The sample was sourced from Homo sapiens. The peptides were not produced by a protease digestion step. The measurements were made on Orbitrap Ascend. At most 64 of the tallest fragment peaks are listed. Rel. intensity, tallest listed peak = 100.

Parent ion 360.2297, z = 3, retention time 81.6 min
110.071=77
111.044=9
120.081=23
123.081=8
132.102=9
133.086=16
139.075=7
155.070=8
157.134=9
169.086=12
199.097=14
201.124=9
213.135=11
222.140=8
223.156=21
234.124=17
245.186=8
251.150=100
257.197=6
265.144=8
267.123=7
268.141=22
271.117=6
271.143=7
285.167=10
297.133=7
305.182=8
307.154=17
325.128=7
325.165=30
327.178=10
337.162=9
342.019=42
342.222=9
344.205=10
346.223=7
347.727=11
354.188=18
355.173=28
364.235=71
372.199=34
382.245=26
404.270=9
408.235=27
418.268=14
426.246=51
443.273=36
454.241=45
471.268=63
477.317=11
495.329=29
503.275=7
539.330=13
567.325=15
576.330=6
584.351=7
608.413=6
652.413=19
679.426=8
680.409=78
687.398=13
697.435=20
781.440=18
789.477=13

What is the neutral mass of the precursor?
Result 1077.667 Da; calc: (m/z − 1.00728) × 3.

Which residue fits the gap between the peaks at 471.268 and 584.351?
The distance between the peaks is 113.083, which fits the residue mass of leucine or isoleucine (L/I), 113.084.

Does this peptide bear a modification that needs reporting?
Nope.

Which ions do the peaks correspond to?
132.102 [y1] | 245.186 [y2] | 382.245 [y3] | 495.329 [y4] | 608.413 [y5] | 285.167 [b2] | 372.199 [b3] | 471.268 [b4] | 584.351 [b5] | 697.435 [b6] | 364.235 [y3-H2O] | 477.317 [y4-H2O] | 268.141 [b2-NH3] | 354.188 [b3-H2O] | 355.173 [b3-NH3] | 454.241 [b4-NH3] | 567.325 [b5-NH3] | 679.426 [b6-H2O] | 680.409 [b6-NH3] | 344.205 [a3] | 443.273 [a4] | 110.071 [Imm-H]

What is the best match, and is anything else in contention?
  QRSVILHLL (confidence 0.99)

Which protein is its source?
Oxysterol-binding protein-related protein 11 (OSBPL11, Q9BXB4), residues 366 to 374.

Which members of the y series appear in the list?
y1, y2, y3, y4 and y5.